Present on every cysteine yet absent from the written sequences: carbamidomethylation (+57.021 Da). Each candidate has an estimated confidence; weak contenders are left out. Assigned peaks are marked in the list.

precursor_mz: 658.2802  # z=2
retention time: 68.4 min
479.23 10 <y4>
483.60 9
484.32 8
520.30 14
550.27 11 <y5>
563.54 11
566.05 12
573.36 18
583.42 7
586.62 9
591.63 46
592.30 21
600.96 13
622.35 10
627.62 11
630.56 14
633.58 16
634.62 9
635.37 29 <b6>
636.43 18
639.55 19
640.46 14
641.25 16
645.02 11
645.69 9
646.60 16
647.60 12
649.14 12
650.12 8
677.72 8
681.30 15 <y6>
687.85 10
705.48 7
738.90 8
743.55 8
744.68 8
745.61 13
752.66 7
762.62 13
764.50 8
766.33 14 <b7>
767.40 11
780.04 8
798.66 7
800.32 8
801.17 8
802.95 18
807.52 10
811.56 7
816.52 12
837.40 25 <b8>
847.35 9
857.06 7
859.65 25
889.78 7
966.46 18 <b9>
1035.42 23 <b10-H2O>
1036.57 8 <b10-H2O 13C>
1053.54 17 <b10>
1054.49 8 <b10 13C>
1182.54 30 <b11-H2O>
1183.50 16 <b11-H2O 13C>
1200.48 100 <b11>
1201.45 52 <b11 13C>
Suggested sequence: FVDSGEMAESFP
P(correct): 0.99
Not ruled out: nothing close
PTMs: none
Chemical formula: C58H82N12O21S
Explained intensity: 39%
Source protein: Histone acetyltransferase p300 (EP300, Q09472)
Protein's organism: Homo sapiens
Stretches of unproven order: F1-E6

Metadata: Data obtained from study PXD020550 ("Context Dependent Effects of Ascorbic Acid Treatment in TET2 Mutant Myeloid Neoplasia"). The sample comes from Homo sapiens. Proteins were proteolysed with trypsin. Fragment spectra were generated by CID and measured on LTQ Orbitrap Elite. Fragment m/z values are accurate only to about 0.5.